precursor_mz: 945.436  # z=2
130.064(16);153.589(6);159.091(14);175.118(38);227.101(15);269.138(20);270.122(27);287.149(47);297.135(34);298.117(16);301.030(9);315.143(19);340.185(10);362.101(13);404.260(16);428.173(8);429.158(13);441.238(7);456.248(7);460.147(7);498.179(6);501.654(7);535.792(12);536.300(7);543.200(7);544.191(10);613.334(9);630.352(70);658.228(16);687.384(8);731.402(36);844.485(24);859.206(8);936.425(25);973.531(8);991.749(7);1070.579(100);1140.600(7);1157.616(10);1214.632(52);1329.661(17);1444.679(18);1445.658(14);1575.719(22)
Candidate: QWMDDGSPELTPETKR (99%)
Mods: none
Chemical formula: C80H124N22O29S
Theoretical neutral mass: 1888.8625 Da
Bonds covered: 12 of 15
Measured neutral mass: 1888.857 Da
Order taken from the database: Q1-W2, P12-E13, T14-K15
Identified fragments: y1 at 175.118, y3 at 404.260, y5 at 630.352, y6 at 731.402, y7 at 844.485, y8 at 973.531, y9 at 1070.579, y9^2 at 535.792, y10 at 1157.616, y11 at 1214.632, y12 at 1329.661, y13 at 1444.679, y14 at 1575.719, b2 at 315.143, y5-NH3 at 613.334, y10-NH3 at 1140.600, b2-H2O at 297.135, b2-NH3 at 298.117, b3-H2O at 428.173, b3-NH3 at 429.158, b4-H2O at 543.200, b4-NH3 at 544.191, b5-H2O at 658.228, a2 at 287.149, prec-H2O^2 at 936.425, int. PE at 227.101, int. PEL at 340.185, int. MDD at 362.101, imm. W at 159.091

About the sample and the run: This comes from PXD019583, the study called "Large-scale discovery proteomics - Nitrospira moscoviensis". The sample is from Nitrospira moscoviensis. Recorded for this sample: run type: fraction series; strain: M-1; genome: NZ_CP011801.1; material: cells; medium: NOB mineral salts medium with nitrite; setting: membrane bioreactor, steady state; extract: soluble protein fraction, high pH reversed-phase fractionated; fraction: high pH fraction 2. Enzyme: trypsin. Recorded on Q Exactive.